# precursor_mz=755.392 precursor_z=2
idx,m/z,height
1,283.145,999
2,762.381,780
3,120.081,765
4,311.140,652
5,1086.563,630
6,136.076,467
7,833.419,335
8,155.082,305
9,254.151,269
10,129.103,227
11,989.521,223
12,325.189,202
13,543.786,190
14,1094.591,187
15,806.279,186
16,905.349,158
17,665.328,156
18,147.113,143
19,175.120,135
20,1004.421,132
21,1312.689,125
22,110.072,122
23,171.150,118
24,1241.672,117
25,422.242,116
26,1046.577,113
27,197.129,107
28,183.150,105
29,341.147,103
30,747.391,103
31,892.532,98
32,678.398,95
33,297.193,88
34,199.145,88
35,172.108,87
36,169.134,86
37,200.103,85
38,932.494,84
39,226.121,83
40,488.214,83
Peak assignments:
147.113 → y1 +K
422.242 → y3 +FQ
665.328 → y5 +QD
762.381 → y6 +P
833.419 → y7 +A
932.494 → y8 +V
1086.563 → y10 +PG
543.786 → y10²⁺
311.140 → b2 +FY
129.103 → y1-H2O
283.145 → a2
155.082 → internal PG
226.121 → internal PQ
254.151 → internal PGV
325.189 → internal PGVA
341.147 → internal PQD
488.214 → internal PQDF
120.081 → imm(F)
136.076 → imm(Y)
Candidate sequences:
#1 FYLPGVAPQDFQK - firm
Formula: C73H104N16O19; Calculated monoisotopic mass: 1508.7664 Da; Cleavages seen: 8 of 12; Peptide ends: one end was not made by the enzyme; Order taken from the database: F1-Y2, P4-G5, Q9-D10, F11-Q12

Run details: Digest: trypsin. The experiment used HCD for fragmentation.